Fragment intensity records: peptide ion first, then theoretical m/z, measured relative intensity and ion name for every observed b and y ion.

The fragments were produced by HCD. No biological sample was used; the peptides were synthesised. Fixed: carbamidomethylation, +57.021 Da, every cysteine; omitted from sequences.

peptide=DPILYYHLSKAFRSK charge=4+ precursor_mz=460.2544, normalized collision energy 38
> 147.113 [0.400] y1
> 213.087 [0.262] b2
> 234.145 [0.050] y2
> 269.161 [0.075] y4++
> 304.679 [0.088] y5++
> 326.171 [0.112] b3
> 358.545 [0.137] y9+++
> 368.727 [0.088] y6++
> 390.246 [0.088] y3
> 412.243 [0.125] y7++
> 412.900 [0.062] y10+++
> 439.255 [0.038] b4
> 467.254 [0.062] y11+++
> 468.785 [0.150] y8++
> 537.314 [1.000] y4
> 608.352 [0.612] y5
> 618.846 [0.413] y10++
> 700.378 [0.438] y11++
> 736.446 [0.200] y6
> 756.920 [0.162] y12++
> 823.478 [0.788] y7
> 936.562 [0.525] y8
> 1073.621 [0.137] y9
> 1236.685 [0.038] y10

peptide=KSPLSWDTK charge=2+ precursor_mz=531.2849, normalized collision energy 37
> 147.113 [0.244] y1
> 216.134 [0.222] b2
> 248.160 [1.000] y2
> 363.187 [0.267] y3
> 423.721 [0.289] y7++
> 549.267 [0.267] y4
> 636.299 [0.778] y5
> 749.383 [0.311] y6
> 814.409 [0.111] b7
> 846.436 [0.933] y7
> 915.457 [0.089] b8
> 933.468 [0.378] y8

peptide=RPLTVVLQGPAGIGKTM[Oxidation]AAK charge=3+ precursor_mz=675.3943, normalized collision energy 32
> 147.113 [0.141] y1
> 218.150 [0.065] y2
> 289.187 [0.043] y3
> 333.719 [0.141] b6++
> 361.697 [0.043] y7++
> 367.245 [0.022] b3
> 390.261 [0.130] b7++
> 418.239 [0.033] y8++
> 436.222 [0.043] y4
> 446.750 [0.141] y9++
> 454.290 [0.065] b8++
> 468.293 [0.043] b4
> 482.268 [0.033] y10++
> 482.801 [0.239] b9++
> 530.795 [0.380] y11++
> 537.270 [0.109] y5
> 559.305 [0.337] y12++
> 566.846 [0.087] b11++
> 567.361 [0.402] b5
> 595.356 [0.043] b12++
> 623.335 [0.054] y13++
> 651.898 [0.011] b13++
> 665.365 [0.065] y6
> 666.430 [1.000] b6
> 679.877 [0.033] y14++
> 722.387 [0.467] y7
> 779.514 [0.620] b7
> 835.471 [0.109] y8
> 868.498 [0.033] b17++
> 892.492 [0.283] y9
> 907.572 [0.522] b8
> 963.529 [0.141] y10
> 964.594 [0.685] b9
> 1060.582 [0.196] y11
> 1117.603 [0.283] y12
> 1132.684 [0.076] b11
> 1189.705 [0.109] b12
> 1245.662 [0.033] y13
> 1302.789 [0.033] b13
> 1359.811 [0.022] b14

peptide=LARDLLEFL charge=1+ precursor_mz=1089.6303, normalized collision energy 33
> 185.128 [0.050] b2
> 279.170 [0.040] y2
> 341.230 [0.140] b3
> 456.257 [0.230] b4
> 569.341 [0.080] b5
> 682.425 [0.090] b6
> 811.467 [0.470] b7
> 905.509 [0.070] y7
> 958.536 [0.130] b8
> 976.546 [1.000] y8

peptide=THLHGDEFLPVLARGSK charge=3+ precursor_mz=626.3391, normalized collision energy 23
> 147.113 [0.050] y1
> 239.114 [0.280] b2
> 352.198 [0.180] b3
> 395.678 [0.020] b7++
> 414.259 [1.000] y8++
> 469.212 [0.370] b8++
> 470.801 [0.090] y9++
> 489.257 [0.050] b4
> 518.305 [0.070] y5
> 525.754 [0.520] b9++
> 544.335 [0.020] y10++
> 574.280 [0.090] b10++
> 623.814 [0.090] b11++
> 631.389 [0.130] y6
> 661.305 [0.020] b6
> 680.356 [0.010] b12++
> 694.880 [0.160] y13++
> 730.457 [0.090] y7
> 763.410 [0.470] y14++
> 790.348 [0.060] b7
> 819.952 [0.570] y15++
> 822.436 [0.100] b15++
> 827.510 [0.840] y8
> 865.952 [0.030] b16++
> 937.416 [0.340] b8
> 940.594 [0.020] y9
> 1050.500 [0.410] b9